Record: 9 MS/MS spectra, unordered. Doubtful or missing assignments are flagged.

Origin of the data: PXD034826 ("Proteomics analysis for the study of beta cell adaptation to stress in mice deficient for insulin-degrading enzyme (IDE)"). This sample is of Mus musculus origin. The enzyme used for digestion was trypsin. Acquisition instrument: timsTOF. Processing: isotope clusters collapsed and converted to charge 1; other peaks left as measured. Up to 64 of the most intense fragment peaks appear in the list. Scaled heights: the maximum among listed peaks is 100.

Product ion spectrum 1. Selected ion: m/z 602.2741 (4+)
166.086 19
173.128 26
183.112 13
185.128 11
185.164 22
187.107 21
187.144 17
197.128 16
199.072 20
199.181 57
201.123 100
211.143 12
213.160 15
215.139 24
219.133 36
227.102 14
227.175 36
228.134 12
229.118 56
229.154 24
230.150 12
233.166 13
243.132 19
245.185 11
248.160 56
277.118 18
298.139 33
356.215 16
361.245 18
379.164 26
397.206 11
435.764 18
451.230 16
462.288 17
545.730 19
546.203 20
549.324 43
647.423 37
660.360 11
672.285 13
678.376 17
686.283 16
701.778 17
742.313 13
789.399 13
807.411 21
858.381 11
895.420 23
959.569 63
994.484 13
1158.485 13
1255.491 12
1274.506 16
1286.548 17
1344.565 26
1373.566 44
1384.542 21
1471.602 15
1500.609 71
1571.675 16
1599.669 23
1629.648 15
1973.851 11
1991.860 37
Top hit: VESVFETLVEDSPEEESTLTK with a calcium ion in place of two protons (+37.947 Da); the site is not settled, probability 90%
Taxon: Mus musculus
Annotated peaks: a2 = 201.123; b2 = 229.118; y2-H2O = 230.150; y2 = 248.160; b3-H2O = 298.139; y3 = 361.245; b4-H2O = 397.206; y4 = 462.288; y5 = 549.324; y6-H2O = 660.360; y12++ = 701.778; y13-H2O++ = 742.313; y7-H2O = 789.399; y7 = 807.411; y15++ = 858.381; b11 = 1286.548; b12 = 1373.566; y12-H2O = 1384.542; a14 = 1571.675; b14 = 1599.669; y17-H2O = 1973.851; y17 = 1991.860

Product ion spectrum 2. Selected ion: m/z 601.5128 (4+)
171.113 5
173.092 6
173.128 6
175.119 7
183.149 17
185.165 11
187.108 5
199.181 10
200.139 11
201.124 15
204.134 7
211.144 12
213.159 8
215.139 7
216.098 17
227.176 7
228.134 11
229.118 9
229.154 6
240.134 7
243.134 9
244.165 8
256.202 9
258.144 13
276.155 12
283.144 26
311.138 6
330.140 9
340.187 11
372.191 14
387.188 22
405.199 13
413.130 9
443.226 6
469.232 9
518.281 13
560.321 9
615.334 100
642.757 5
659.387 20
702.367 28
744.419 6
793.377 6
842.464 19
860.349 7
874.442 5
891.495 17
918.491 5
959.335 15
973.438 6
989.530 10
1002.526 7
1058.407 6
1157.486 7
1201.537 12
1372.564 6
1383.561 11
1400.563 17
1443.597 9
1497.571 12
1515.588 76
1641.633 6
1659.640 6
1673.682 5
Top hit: TNNIAYEDVVGGEDWSPIEEK with a calcium ion in place of two protons (+37.947 Da); the site is not settled, probability 90%
Taxon: Mus musculus
Annotated peaks: int PI-CO = 183.149; int NI-CO = 200.139; int PI = 211.144; int IE-CO = 215.139; b2 = 216.098; int NI = 228.134; int IE = 243.134; y2-H2O = 258.144; y2 = 276.155; b3 = 330.140; int PIE = 340.187; y3-H2O = 387.188; y3 = 405.199; b4 = 443.226; int PIEE = 469.232; y4 = 518.281; y5 = 615.334; y6 = 702.367; b8 = 959.335; b9 = 1058.407; b10 = 1157.486; a13 = 1372.564; b13 = 1400.563; b14-H2O = 1497.571; b14 = 1515.588

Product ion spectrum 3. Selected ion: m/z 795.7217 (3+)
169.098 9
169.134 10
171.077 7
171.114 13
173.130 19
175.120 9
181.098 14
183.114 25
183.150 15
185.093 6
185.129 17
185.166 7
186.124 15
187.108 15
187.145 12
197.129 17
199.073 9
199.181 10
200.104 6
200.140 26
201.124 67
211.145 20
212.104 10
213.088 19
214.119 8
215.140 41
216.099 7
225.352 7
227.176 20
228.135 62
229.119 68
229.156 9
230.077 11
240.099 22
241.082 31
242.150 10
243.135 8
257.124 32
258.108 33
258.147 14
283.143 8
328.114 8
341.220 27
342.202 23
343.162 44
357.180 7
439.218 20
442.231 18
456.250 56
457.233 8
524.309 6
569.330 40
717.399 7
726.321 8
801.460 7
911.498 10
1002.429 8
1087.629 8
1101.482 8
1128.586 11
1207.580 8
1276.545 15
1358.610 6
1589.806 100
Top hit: LDINLLDNVVNC[+57.0215]LYHGEGAQQ, probability 90%
Modified residues: carbamidomethylation on C12
Taxon: Mus musculus
Cleavage: one end was not made by the enzyme
Annotated peaks: a2 = 201.124; b2 = 229.119; y2-H2O = 257.124; y2-NH3 = 258.108; int INL = 341.220; b3 = 342.202; int DIN = 343.162; b4-NH3 = 439.218; int LDNV = 442.231; b4 = 456.250; b5 = 569.330; y7 = 726.321; b8 = 911.498; y11 = 1276.545; y12-NH3 = 1358.610

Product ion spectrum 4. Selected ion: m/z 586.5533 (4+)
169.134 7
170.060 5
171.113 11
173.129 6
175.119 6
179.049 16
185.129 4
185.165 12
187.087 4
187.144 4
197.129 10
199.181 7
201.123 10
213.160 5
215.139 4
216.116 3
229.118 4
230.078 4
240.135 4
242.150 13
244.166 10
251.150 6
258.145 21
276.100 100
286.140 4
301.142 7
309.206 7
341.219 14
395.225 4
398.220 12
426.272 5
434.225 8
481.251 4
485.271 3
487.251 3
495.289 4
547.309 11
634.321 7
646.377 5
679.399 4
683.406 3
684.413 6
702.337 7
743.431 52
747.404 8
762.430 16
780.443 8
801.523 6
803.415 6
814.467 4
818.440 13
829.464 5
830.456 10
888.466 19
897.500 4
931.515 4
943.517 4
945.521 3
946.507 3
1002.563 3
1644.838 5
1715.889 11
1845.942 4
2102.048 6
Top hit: AAVAWEAGKPLSIEEIEVAPPK plus a calcium ion in place of two protons (+37.947 Da), site not determined, probability 40%
Annotated peaks: y3++ = 171.113; b3 = 242.150; y2 = 244.166; y3 = 341.219; y4-NH3 = 395.225; b9-NH3++ = 434.225; b5-H2O = 481.251; y15 = 1644.838; y16 = 1715.889; y19 = 2102.048

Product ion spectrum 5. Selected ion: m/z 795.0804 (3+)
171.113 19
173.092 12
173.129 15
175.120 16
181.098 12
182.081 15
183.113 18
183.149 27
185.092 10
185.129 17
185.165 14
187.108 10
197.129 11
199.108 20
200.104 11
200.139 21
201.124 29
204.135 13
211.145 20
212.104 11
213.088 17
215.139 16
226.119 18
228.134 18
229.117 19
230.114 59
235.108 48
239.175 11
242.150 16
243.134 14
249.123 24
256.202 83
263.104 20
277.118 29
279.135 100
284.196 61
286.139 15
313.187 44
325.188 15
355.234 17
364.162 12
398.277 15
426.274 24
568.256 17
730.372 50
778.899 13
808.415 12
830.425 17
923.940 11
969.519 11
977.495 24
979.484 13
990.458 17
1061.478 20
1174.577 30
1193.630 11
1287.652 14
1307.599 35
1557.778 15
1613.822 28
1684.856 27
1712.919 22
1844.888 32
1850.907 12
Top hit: GLIAAIC[+57.0215]AGPTALLAH[+57.0215]EVGFGC[+57.0215]K, probability 40%; or GLIAAIC[+57.0215]AGPTALLAHEVGFGC[+57.0215]K[+57.0215], probability 25%; or GLIAAIC[+57.0215]AGPTALLAHE[+57.0215]VGFGC[+57.0215]K, probability 10%
Annotated peaks (top candidate): b2 = 171.113; int AGP = 226.119; a3 = 256.202; b3 = 284.196; int EVG = 286.139; b4 = 355.234; y3 = 364.162; a5 = 398.277; b5 = 426.274; y5 = 568.256; y13++ = 730.372; y14++ = 778.899; y18++ = 979.484; y8 = 990.458; y9 = 1061.478; y10 = 1174.577; y11 = 1287.652; y15 = 1613.822; y16 = 1684.856; y17 = 1844.888

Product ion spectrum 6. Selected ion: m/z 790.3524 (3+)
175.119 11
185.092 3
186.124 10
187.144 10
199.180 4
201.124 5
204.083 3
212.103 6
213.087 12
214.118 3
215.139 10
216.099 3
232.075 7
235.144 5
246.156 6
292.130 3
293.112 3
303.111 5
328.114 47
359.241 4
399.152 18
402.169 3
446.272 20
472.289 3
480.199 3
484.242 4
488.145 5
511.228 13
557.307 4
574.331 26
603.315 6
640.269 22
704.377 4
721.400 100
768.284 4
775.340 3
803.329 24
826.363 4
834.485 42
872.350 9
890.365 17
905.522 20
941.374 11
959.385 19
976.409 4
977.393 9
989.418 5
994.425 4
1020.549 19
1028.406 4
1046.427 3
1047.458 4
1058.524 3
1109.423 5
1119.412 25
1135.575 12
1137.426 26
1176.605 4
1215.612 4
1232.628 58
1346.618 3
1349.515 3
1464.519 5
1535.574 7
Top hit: [+57.0215]-SGTAHEYSSC[+57.0215]PDDAIFQSLAR, probability 35%; or SGTAH[+57.0215]EYSSC[+57.0215]PDDAIFQSLAR, probability 30%
Annotated peaks (top candidate): y1 = 175.119; int PD-CO = 185.092; int SL = 201.124; int PD = 213.087; int QS = 216.099; y2 = 246.156; int EY = 293.112; int PDD = 328.114; y3 = 359.241; int PDDA = 399.152; b7++ = 402.169; y4 = 446.272; b9-H2O++ = 480.199; int C[+57.0215]PDD = 488.145; b5 = 511.228; y5-NH3 = 557.307; y5 = 574.331; b6 = 640.269; y6-NH3 = 704.377; y6 = 721.400; b14++ = 768.284; a7 = 775.340; b7 = 803.329; y7 = 834.485; b8-H2O = 872.350; b8 = 890.365; y8 = 905.522; b9-H2O = 959.385; b9 = 977.393; y9 = 1020.549; b10-H2O = 1119.412; y10 = 1135.575; b10 = 1137.426; y11-NH3 = 1215.612; y11 = 1232.628; b12 = 1349.515; b14 = 1535.574

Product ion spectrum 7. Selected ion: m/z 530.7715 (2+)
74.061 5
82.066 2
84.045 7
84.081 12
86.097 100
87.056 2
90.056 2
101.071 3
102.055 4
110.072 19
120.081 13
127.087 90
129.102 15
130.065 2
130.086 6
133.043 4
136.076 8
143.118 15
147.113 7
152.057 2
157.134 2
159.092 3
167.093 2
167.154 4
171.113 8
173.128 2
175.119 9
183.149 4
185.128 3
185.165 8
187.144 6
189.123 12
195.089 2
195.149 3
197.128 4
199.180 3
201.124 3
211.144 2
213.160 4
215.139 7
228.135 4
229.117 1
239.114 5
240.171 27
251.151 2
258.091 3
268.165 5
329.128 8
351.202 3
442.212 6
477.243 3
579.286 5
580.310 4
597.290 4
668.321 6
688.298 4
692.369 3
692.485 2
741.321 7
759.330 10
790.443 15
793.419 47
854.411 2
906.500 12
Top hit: LTESPC[+57.0215]ALVA, probability 75%
Annotated peaks: immonium T = 74.061; immonium E-H2O = 84.045; immonium L/I = 86.097; y1 = 90.056; immonium E = 102.055; immonium C(cam) = 133.043; y2-H2O = 171.113; a2 = 187.144; y2 = 189.123; b2-H2O = 197.128; b2 = 215.139; int PC[+57.0215]A = 329.128; int PC[+57.0215]AL = 442.212; b6 = 688.298; b7-H2O = 741.321; b7 = 759.330; b8-H2O = 854.411

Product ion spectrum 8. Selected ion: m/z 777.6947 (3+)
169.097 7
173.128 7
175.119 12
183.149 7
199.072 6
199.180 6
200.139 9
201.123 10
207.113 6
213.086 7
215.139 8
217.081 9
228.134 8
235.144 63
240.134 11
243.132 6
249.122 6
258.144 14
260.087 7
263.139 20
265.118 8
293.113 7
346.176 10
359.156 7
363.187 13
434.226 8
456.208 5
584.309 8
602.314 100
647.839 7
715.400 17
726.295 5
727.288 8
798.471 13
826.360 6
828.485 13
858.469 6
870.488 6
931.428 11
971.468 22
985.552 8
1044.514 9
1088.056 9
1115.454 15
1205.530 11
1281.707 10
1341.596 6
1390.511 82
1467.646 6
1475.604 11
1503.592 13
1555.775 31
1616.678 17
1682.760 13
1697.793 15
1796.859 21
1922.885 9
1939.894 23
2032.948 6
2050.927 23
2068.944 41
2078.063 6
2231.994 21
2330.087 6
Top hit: VYEGSILEADC[+57.0215]DILIPAASEK with a calcium ion in place of two protons (+37.947 Da) (unlocalised), probability 90%
Taxon: Mus musculus
Annotated peaks: int PA = 169.097; int SI-CO = 173.128; int SE-H2O = 199.072; int SI = 201.123; int SE = 217.081; a2 = 235.144; int PAA = 240.134; y2-H2O = 258.144; b2 = 263.139; int YE-CO = 265.118; int YE = 293.113; int AASE = 359.156; y3 = 363.187; y4 = 434.226; int PAASE = 456.208; y6-H2O = 584.309; y6 = 602.314; y7 = 715.400; y8 = 828.485; b10 = 1115.454; b12 = 1390.511; a13 = 1475.604; b13 = 1503.592; b14 = 1616.678; y15 = 1682.760; y18-NH3 = 1922.885; y18 = 1939.894; y19-H2O = 2050.927; y19 = 2068.944; y20 = 2231.994

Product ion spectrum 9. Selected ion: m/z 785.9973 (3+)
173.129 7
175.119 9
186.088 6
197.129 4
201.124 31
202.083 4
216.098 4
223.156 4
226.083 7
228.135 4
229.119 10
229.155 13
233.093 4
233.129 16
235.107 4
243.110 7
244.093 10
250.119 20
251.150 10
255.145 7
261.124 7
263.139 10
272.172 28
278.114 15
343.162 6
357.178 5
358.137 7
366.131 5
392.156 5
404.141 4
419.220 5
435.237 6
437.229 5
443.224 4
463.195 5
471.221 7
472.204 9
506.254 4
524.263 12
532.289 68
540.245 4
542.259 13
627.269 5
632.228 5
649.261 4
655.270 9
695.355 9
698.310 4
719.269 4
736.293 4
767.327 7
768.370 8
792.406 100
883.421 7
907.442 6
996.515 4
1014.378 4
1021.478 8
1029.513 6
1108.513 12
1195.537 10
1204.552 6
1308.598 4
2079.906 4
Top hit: NYNADASYDFSSNDPYPYPR, probability 99%
Modified residues: none
Taxon: Mus musculus
Cleavage: one end was not made by the enzyme
Annotated peaks: y1 = 175.119; int NA = 186.088; int SN = 202.083; int PY-CO = 233.129; int FS = 235.107; a2 = 250.119; y2-NH3 = 255.145; int PY = 261.124; y2 = 272.172; b2 = 278.114; int SYD = 366.131; b3 = 392.156; int SSND = 404.141; y3 = 435.237; b4 = 463.195; y4 = 532.289; b6-NH3 = 632.228; b6 = 649.261; y5 = 695.355; b7-NH3 = 719.269; b7 = 736.293; y6 = 792.406; y7 = 907.442; b9 = 1014.378; y8 = 1021.478; y9 = 1108.513; y10 = 1195.537